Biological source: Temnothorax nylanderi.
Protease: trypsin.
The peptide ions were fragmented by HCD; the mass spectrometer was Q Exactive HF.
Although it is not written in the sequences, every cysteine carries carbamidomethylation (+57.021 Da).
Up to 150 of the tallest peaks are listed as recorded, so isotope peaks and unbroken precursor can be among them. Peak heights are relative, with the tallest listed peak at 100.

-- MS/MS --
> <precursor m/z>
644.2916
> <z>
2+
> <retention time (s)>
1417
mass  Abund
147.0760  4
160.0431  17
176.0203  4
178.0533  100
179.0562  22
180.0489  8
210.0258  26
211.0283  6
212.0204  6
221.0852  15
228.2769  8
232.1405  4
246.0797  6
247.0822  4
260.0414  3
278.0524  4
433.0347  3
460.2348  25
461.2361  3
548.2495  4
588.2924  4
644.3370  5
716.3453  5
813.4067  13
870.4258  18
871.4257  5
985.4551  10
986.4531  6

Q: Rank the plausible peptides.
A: SSQDGPQQPMGR
Conf.: confident

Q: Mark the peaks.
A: a2 147.0760, y2 232.1405, y4 460.2348, y4 isotope 461.2361, y10-18(2+) 548.2495, y5 588.2924, y6 716.3453, y7 813.4067, y8 870.4258, y8 isotope 871.4257, y9 985.4551, y9 isotope 986.4531

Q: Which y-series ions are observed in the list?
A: y2, y4, y5, y6, y7, y8 and y9.

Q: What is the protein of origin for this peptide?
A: T-complex protein 1 subunit eta (LOC112456509, A0A6J1Q075, Temnothorax curvispinosus), residues 524 to 535; the same sequence is also encoded elsewhere (other genes: 1).